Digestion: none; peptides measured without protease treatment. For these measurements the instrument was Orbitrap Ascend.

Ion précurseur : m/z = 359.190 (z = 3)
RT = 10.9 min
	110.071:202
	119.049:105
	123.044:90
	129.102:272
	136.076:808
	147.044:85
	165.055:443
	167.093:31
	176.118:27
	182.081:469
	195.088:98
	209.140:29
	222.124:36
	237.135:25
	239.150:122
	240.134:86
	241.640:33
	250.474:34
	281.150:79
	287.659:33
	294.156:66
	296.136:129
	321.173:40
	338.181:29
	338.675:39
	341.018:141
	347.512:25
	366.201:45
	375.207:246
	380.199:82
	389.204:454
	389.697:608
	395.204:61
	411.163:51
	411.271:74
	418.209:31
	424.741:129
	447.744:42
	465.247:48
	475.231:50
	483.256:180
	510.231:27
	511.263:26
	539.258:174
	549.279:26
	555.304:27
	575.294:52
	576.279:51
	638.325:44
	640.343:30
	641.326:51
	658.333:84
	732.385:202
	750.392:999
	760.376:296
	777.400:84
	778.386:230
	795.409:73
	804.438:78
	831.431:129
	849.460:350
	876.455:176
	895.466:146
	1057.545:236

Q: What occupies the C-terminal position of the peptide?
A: It is tyrosine (Y).

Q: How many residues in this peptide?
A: Number of residues: 9.

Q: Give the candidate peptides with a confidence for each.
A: QKKDTGHVY, 0.99

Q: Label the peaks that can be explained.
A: {"imm(H)": 110.071, "imm(Y)": 136.076, "int GH-CO": 167.093, "y1": 182.081, "int GH": 195.088, "int HV-CO": 209.140, "int HV": 237.135, "b2-H2O": 239.150, "b2-NH3": 240.134, "b4-H2O 2+": 241.640, "y2": 281.150, "int GHV": 294.156, "int TGH": 296.136, "b7-H2O 2+": 389.204, "b7-NH3 2+": 389.697, "int TGHV": 395.204, "int DTGH": 411.163, "y3": 418.209, "b8 2+": 447.744, "y8-H2O 2+": 465.247, "y4": 475.231, "b4-NH3": 483.256, "y5": 576.279, "b6-H2O": 640.343, "b6-NH3": 641.326, "b7-H2O": 777.400, "b7-NH3": 778.386, "b7": 795.409}

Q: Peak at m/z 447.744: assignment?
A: m/z 447.744 represents b8 2+, namely the first 8 residues (QKKDTGHV), charge 2+.

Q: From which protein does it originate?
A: Serine/threonine-protein kinase 38 (STK38, Q15208), residues 107 to 115.

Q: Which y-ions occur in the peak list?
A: y1, y2, y3, y4 and y5.

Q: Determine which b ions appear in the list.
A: b7 and b8.